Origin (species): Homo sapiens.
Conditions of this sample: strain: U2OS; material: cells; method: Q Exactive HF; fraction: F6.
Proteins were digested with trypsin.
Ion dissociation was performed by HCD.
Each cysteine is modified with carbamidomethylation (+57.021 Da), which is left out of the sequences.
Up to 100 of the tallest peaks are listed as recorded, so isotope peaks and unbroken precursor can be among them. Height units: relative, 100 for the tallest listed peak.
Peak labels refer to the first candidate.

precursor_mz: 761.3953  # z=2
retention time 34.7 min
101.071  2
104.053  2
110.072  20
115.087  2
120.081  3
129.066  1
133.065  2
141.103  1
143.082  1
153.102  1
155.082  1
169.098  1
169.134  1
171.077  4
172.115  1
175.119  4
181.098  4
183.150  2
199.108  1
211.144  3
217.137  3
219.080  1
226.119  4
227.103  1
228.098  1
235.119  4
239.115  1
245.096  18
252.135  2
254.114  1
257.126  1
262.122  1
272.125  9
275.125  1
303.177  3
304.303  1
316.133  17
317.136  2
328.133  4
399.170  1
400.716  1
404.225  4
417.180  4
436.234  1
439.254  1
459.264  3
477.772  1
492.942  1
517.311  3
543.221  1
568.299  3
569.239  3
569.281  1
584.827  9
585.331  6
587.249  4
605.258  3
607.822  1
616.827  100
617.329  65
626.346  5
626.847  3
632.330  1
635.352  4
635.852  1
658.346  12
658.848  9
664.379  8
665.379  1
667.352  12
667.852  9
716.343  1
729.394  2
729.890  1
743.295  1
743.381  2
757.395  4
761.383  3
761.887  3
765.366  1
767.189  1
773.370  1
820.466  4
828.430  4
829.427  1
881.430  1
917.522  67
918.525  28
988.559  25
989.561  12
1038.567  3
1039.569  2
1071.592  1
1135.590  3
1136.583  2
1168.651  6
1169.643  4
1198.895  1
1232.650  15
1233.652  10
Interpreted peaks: 175.119 [y1], 303.177 [y2], 404.225 [y3], 517.311 [y4], 664.379 [y5], 820.466 [y7], 917.522 [y8], 459.264 [y8++], 988.559 [y9], 1135.590 [y10], 568.299 [y10++], 1232.650 [y11], 616.827 [y11++], 667.352 [y12++], 605.258 [b6], 1071.592 [y10-CH4SO], 1168.651 [y11-CH4SO], 584.827 [y11-CH4SO++], 607.822 [y11-H2O++], 635.352 [y12-CH4SO++], 658.346 [y12-H2O++], 171.077 [b2-H2O], 272.125 [b3-H2O], 587.249 [b6-H2O], 729.394 [precursor-CH4SO++], 141.103 [int AP-CO], 155.082 [int PG], 169.098 [int AP], 181.098 [int TP-H2O], 199.108 [int TP], 219.080 [int M(+15.99)A], 226.119 [int APG], 245.096 [int PM(+15.99)], 316.133 [int PM(+15.99)A], 417.180 [int TPM(+15.99)A], 101.071 [immonium Q], 104.053 [immonium M], 120.081 [immonium F], 317.136 [int PM(+15.99)A isotope], 585.331 [y11-CH4SO++ isotope], 617.329 [y11++ isotope], 635.852 [y12-CH4SO++ isotope], 658.848 [y12-H2O++ isotope], 665.379 [y5 isotope], 667.852 [y12++ isotope], 729.890 [precursor-CH4SO++ isotope], 918.525 [y8 isotope], 989.561 [y9 isotope], 1136.583 [y10 isotope], 1233.652 [y11 isotope]
Rank 1: STTPM(+15.99)APGVFLTQR
Probability: 0.99
Modified residues: oxidation on M5
Formula: C66H108N18O21S
Calculated monoisotopic mass: 1520.7657 Da
Error: +6.8 ppm
Matched intensity: 83%
Source protein: Histone lysine demethylase PHF8 (PHF8, Q9UPP1)
Residues: 1005-1018
Protein's organism: Homo sapiens
Observed mass: 1520.776 Da
Stretches of unproven order: S1-T2, G8-V9